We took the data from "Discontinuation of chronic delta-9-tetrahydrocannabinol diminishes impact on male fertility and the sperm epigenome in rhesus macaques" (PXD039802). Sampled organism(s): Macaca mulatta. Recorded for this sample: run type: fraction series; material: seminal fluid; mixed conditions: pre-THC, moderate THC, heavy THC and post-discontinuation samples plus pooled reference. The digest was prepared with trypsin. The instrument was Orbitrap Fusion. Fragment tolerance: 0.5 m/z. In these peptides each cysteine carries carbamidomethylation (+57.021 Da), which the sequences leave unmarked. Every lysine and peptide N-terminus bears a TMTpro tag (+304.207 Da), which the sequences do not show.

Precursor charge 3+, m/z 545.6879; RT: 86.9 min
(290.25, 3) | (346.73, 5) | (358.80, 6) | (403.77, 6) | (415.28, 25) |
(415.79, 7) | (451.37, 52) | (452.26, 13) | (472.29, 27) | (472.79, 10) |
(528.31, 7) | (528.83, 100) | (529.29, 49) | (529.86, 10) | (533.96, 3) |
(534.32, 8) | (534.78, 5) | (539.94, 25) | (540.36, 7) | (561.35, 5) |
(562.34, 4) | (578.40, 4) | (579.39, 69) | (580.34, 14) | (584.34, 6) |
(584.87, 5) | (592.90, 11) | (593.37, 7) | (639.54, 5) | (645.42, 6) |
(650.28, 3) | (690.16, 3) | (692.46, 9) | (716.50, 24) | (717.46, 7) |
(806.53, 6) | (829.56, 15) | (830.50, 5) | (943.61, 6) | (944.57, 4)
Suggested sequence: GVLAAINLQK
Confidence in the match: 99%
Mods: only the fixed ones | Chemical formula: C62[13C]14H133N15[15N]4O19 | Monoisotopic mass: 1634.0376 Da | Precursor error: +2.6 ppm | Backbone bonds with an ion: 6 of 9 | Measured neutral mass: 1634.042 Da
Identified fragments: [(290.25, "y2^2"), (346.73, "y3^2"), (358.80, "b5^2"), (403.77, "y4^2"), (415.28, "b6^2"), (451.37, "y1"), (452.26, "y1 isotope"), (472.29, "b7^2"), (528.83, "b8^2"), (539.94, "p-18^3"), (561.35, "y2-18"), (579.39, "y2"), (580.34, "y2 isotope"), (592.90, "b9^2"), (645.42, "b4"), (692.46, "y3"), (716.50, "b5"), (717.46, "b5 isotope"), (806.53, "y4"), (829.56, "b6"), (830.50, "b6 isotope"), (943.61, "b7"), (944.57, "b7 isotope")]